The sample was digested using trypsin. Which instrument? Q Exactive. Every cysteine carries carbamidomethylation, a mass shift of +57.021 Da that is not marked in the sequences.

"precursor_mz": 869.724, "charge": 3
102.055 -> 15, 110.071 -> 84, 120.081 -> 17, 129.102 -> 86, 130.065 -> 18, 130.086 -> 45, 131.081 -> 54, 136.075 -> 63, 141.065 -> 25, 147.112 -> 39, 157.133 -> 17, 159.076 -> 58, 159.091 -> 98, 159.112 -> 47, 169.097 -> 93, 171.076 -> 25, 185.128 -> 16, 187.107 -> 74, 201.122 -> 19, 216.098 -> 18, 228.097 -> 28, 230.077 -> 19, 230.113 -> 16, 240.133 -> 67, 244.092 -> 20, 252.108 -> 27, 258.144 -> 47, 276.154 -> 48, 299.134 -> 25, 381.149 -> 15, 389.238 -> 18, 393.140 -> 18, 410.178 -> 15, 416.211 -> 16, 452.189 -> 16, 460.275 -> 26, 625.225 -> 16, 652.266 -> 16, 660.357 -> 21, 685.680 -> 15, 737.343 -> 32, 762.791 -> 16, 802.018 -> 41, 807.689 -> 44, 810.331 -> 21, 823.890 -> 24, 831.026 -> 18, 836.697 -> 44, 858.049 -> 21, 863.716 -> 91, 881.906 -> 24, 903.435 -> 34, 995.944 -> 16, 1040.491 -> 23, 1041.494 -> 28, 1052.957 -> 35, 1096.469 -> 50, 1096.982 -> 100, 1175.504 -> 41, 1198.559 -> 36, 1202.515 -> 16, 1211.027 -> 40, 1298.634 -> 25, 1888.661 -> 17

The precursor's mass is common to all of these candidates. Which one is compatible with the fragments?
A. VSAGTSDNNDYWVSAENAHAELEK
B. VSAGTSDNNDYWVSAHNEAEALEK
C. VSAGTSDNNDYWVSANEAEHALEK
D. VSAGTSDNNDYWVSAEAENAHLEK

VSAGTSDNNDYWVSAHNEAEALEK, candidate B. Per candidate, the matched b and y ions number 13 for A, 16 for B, 14 for C and 13 for D.

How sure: 0.99
Annotation: imm E (102.055); imm H (110.071); y1-H2O (129.102); y1-NH3 (130.086); SA-CO internal (131.081); imm Y (136.075); SA-H2O internal (141.065); y1 (147.112); AL-CO internal (157.133); SA internal (159.076); imm W (159.091); a2 (159.112); b2-H2O (169.097); AL internal (185.128); b2 (187.107); SAG internal (216.098); DN internal (230.077); AGT internal (230.113); b3-H2O (240.133); NE internal (244.092); HN internal (252.108); b3 (258.144); y2 (276.154); HNE internal (381.149); y3 (389.238); NDY internal (393.140); SAHN internal (410.178); b5 (416.211); AHNE internal (452.189); y4 (460.275); y6 (660.357); y22³⁺ (807.689); y14²⁺ (823.890); y23³⁺ (836.697); precursor-H2O³⁺ (863.716); y8 (903.435); y9 (1040.491); y9 13C (1041.494); y18²⁺ (1052.957); y19²⁺ (1096.469); y21²⁺ (1175.504); y11 (1198.559); y22-NH3²⁺ (1202.515); y22²⁺ (1211.027)